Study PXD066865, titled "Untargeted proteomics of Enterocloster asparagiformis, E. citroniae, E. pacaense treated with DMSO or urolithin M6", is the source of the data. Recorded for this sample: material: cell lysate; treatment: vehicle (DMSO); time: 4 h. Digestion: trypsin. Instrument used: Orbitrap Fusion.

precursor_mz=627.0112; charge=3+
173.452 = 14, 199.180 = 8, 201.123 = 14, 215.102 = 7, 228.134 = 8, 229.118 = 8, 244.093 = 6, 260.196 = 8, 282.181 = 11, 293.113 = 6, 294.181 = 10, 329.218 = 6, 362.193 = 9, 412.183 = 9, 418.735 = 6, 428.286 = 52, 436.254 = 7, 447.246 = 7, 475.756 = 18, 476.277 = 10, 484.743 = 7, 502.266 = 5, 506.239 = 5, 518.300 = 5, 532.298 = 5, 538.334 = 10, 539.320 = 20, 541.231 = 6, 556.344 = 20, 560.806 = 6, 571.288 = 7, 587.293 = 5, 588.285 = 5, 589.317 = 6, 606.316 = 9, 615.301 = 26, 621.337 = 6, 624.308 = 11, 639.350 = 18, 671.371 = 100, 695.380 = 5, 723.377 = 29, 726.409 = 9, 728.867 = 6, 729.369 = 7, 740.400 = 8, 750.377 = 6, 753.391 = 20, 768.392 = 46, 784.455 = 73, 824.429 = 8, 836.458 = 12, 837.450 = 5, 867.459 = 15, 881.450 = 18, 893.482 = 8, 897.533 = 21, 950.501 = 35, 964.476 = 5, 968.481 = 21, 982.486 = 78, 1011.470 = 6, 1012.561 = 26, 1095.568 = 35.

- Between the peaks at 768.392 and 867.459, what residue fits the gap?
  Observed difference: 99.067. Matching residue: valine (V). Residue mass: 99.068.

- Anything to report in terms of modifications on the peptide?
  No, none to report.

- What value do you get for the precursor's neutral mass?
  It is 1878.012 Da, since (m/z − 1.00728) × 3 gives that value.

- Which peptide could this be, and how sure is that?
  KVTFYEVDLLDQPALK 0.99

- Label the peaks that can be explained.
  internal-VT (201.123); internal-VD (215.102); internal-EV (229.118); internal-DQ (244.093); y2 (260.196); internal-PAL (282.181); internal-YE (293.113); b3 (329.218); internal-TFY (412.183); y4 (428.286); y5-NH3 (539.320); internal-TFYE (541.231); y5 (556.344); precursor-NH3+++ (621.337); b5 (639.350); y6 (671.371); a6 (740.400); b6-H2O (750.377); b6 (768.392); y7 (784.455); b7 (867.459); y8 (897.533); b8-H2O (964.476); b8 (982.486); y9 (1012.561); b9 (1095.568)

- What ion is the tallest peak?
  For m/z 671.371, the assignment is y6: the last 6 residues (DQPALK), charge 1+.

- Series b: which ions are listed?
  b3, b5, b6, b7, b8 and b9.

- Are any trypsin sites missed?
  1 altogether: after K1.

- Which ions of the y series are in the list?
  y2, y4, y5, y6, y7, y8 and y9.